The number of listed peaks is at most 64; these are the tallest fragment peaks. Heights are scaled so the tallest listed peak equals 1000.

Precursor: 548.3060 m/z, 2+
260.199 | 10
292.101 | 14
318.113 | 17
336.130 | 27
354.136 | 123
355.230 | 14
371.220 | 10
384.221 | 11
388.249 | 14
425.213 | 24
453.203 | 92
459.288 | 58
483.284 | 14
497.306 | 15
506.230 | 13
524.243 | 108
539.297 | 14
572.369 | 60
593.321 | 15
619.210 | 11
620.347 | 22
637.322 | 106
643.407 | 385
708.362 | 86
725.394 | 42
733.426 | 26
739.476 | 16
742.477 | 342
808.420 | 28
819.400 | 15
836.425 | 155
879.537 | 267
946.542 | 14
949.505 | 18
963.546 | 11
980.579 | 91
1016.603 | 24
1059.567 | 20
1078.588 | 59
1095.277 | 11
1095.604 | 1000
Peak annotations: 260.20 (y2), 388.25 (y3), 459.29 (y4), 572.37 (y5), 643.41 (y6), 742.48 (y7), 879.54 (y8), 980.58 (y9), 354.14 (b3), 453.20 (b4), 524.24 (b5), 637.32 (b6), 708.36 (b7), 836.43 (b8), 949.51 (b9), 371.22 (y3-NH3), 963.55 (y9-NH3), 336.13 (b3-H2O), 506.23 (b5-H2O), 819.40 (b8-NH3), 425.21 (a4), 808.42 (a8), 539.30 (parent-H2O(2+)), 1095.60 (parent), 355.23 (internal VAIA), 384.22 (internal AIAQ)
Candidate sequences: {"DTHVAIAQLK": "99%"}
Theoretical neutral mass: 1094.6084 Da | Mass error: -10.0 ppm | Share of listed intensity explained: 91% | Cleavages seen: 9 of 9 | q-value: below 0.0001 | From protein: Tubulin alpha chain (PDIGIT_LOCUS4199, A0A9W4XSH8) | Position in protein: 425-434 | Protein's organism: Periconia digitata | Residues the ladder does not order: none

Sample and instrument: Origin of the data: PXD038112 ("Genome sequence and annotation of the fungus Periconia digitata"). Source species: Periconia digitata. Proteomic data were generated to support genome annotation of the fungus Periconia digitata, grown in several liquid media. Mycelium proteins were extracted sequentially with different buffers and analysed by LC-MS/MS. Mycelium ground in liquid nitrogen, sequential Tris/NaCl/urea/guanidine extraction, reduction, alkylation, trypsin digestion, C18 cleanup; nanoUHPLC timsTOF Pro PASEF DDA, Aurora C18 column, 57 min gradient. Sample details: strain: Y3 (CNCM I-4278); material: mycelium. Enzymatic digestion was performed using trypsin. The data come from timsTOF Pro.